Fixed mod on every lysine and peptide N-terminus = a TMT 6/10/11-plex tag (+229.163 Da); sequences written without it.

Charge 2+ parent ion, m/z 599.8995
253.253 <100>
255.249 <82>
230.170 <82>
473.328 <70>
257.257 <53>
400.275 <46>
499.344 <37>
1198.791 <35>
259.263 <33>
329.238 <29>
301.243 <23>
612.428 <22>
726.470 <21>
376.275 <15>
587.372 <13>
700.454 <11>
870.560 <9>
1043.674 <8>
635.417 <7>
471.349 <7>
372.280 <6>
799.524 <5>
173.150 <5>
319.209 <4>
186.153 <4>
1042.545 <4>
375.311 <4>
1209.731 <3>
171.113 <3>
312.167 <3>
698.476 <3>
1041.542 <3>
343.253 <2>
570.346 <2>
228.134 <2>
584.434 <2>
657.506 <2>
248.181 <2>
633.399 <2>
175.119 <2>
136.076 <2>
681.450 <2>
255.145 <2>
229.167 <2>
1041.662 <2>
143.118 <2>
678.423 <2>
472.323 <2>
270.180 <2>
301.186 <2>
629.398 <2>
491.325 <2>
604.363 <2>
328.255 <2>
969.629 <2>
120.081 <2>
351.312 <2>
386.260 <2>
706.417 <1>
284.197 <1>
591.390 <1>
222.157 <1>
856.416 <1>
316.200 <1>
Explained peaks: 376.275 is y(1), 473.328 is y(2), 587.372 is y(3), 700.454 is y(4), 799.524 is y(5), 870.560 is y(6), 329.238 is b(1), 400.275 is b(2), 499.344 is b(3), 612.428 is b(4), 726.470 is b(5), 570.346 is y(3)-NH3, 301.243 is a(1), 372.280 is a(2), 471.349 is a(3), 584.434 is a(4), 698.476 is a(5), 591.390 is precursor-NH3^2+, 1198.791 is precursor, 284.197 is int AVL, 230.170 is cleaved tag
Candidates:
1. VAVLNPK 0.99
PTMs: only the fixed ones | Mass error: -0.5 ppm | Backbone bonds with an ion: 6 of 6 | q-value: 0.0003 | Species: Pisum sativum | Measured neutral mass: 1197.784 Da | Order not fixed by the main ion series: none

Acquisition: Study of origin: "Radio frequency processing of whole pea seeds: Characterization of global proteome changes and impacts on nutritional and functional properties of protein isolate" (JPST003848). The sample material stems from Lathyrus oleraceus subsp. oleraceus. Experimental condition: material: seed protein isolate. Digestion enzyme: trypsin. Instrument | Q Exactive.